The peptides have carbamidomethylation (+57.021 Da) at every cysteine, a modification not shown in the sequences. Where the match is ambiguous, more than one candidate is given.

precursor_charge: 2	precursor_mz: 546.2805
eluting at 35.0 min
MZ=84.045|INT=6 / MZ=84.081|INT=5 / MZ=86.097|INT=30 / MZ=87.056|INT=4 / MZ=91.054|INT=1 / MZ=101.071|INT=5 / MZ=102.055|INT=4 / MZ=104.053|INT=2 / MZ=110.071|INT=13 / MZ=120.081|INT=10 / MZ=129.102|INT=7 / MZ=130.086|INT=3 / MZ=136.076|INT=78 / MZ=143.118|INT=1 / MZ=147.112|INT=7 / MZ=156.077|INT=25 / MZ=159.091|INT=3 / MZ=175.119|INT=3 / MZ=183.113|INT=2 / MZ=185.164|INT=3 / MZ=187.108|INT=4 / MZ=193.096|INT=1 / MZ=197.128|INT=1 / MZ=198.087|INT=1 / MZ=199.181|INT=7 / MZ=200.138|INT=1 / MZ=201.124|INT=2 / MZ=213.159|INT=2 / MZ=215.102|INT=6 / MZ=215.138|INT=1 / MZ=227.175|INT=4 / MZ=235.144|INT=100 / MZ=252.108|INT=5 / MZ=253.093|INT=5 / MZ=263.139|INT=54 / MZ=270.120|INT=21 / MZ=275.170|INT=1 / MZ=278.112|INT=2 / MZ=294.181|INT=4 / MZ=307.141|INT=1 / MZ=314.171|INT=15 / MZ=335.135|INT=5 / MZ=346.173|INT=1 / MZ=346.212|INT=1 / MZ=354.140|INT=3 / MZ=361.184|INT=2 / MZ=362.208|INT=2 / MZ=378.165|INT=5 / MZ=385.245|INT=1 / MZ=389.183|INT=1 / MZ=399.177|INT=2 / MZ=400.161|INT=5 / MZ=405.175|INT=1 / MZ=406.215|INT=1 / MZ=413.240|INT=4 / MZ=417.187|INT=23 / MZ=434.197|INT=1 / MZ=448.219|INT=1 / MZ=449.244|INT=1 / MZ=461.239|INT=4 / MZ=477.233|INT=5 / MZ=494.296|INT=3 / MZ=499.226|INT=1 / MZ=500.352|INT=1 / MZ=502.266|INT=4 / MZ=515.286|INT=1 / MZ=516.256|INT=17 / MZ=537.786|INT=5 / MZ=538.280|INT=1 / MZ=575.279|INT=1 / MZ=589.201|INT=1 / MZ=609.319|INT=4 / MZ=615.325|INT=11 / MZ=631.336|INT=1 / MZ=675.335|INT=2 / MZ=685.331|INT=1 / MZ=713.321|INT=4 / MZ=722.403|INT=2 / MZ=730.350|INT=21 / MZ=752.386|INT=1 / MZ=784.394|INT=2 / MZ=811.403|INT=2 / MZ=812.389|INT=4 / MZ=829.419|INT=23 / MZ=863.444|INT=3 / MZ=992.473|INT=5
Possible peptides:
1. VYVDVVFNH | 99%
PTMs: none | Error: +1.6 ppm | Intensity explained: 74% | Cleavages seen: 7 of 8 | Residues the ladder does not order: V1-Y2
Matched peaks:
235.144  a2
136.076  imm Y
263.139  b2
156.077  y1
417.187  y3
829.419  y7
730.350  y6
270.120  y2
516.256  y4
314.171  internal VDV
110.071  imm H
615.325  y5
120.081  imm F
215.102  internal VD
400.161  y3-NH3
477.233  b4
252.108  y2-H2O
253.093  y2-NH3
378.165  internal YVD
413.240  internal VDVV
713.321  y6-NH3
187.108  internal VD-CO
812.389  y7-NH3
87.056  imm N
461.239  internal DVVF
362.208  b3
811.403  y7-H2O
399.177  y3-H2O
361.184  internal VFN
499.226  y4-NH3
346.212  internal VVF

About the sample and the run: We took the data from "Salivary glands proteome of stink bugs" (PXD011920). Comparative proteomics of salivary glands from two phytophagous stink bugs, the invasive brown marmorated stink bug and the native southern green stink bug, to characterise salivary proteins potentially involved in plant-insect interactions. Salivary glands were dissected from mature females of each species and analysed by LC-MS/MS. Recorded for this sample: material: salivary glands (mature females); extract: soluble protein, trypsin digest. Protease used: trypsin. The instrument in this experiment was Q Exactive Plus.